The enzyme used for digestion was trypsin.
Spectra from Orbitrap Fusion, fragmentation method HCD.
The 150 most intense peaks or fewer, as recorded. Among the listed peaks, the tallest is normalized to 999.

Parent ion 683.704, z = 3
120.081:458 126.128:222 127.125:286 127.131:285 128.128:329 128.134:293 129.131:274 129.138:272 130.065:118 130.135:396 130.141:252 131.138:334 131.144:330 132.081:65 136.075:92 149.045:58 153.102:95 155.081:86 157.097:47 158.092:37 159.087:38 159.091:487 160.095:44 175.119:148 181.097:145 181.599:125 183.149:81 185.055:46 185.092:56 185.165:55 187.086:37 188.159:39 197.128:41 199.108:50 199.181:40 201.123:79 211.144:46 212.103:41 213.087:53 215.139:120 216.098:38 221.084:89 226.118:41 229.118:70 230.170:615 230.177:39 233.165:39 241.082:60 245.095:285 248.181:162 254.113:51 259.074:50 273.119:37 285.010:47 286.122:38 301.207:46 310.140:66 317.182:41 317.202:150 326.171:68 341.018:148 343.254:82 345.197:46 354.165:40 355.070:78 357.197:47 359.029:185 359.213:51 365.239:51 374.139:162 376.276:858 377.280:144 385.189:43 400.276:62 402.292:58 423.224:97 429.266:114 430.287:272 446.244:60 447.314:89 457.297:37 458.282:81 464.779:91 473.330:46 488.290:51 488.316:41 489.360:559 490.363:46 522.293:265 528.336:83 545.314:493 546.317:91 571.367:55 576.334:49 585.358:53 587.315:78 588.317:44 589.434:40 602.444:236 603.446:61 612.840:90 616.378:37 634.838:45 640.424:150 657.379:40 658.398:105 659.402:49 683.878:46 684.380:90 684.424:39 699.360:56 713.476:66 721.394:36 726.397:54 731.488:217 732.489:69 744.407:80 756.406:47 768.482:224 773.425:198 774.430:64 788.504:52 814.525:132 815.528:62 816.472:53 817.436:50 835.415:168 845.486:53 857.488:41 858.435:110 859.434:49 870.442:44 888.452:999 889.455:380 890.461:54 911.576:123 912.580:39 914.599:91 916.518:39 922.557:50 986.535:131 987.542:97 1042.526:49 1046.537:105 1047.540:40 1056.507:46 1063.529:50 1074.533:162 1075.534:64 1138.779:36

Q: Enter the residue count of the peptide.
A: It contains 13 residues.

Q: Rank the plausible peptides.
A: {"(+229.16)-SLDLDDWPM(+15.99)ELIK(+229.16)": "confident, 99%"}

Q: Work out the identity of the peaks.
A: 126.128 [tag reporter], 127.125 [tag reporter], 127.131 [tag reporter], 128.128 [tag reporter], 128.134 [tag reporter], 129.131 [tag reporter], 129.138 [tag reporter], 130.135 [tag reporter], 130.141 [tag reporter], 131.138 [tag reporter], 131.144 [tag reporter], 159.091 [imm. W], 160.095 [imm. W M+1], 201.123 [int(LD-CO)], 229.118 [int(LD)], 230.170 [whole tag], 245.095 [int(PM(+15.99))], 317.202 [b1], 374.139 [int(PM(+15.99)E)], 376.276 [y1], 377.280 [y1 M+1], 402.292 [a2], 430.287 [b2], 488.290 [y6^2], 489.360 [y2], 490.363 [y2 M+1], 545.314 [b3], 546.317 [b3 M+1], 602.444 [y3], 603.446 [y3 M+1], 658.398 [b4], 659.402 [b4 M+1], 713.476 [y4-H2O], 731.488 [y4], 732.489 [y4 M+1], 773.425 [b5], 774.430 [b5 M+1], 814.525 [y5-CH4SO], 815.528 [y5-CH4SO M+1], 858.435 [y12-NH3^2], 870.442 [b6-H2O], 888.452 [b6], 889.455 [b6 M+1], 890.461 [b6 M+2], 911.576 [y6-CH4SO], 912.580 [y6-CH4SO M+1], 1046.537 [a7], 1047.540 [a7 M+1], 1074.533 [b7], 1075.534 [b7 M+1]

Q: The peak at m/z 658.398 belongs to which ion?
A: The peak at m/z 658.398 is the ion b4, which here means the first 4 residues (SLDL), charge 1+.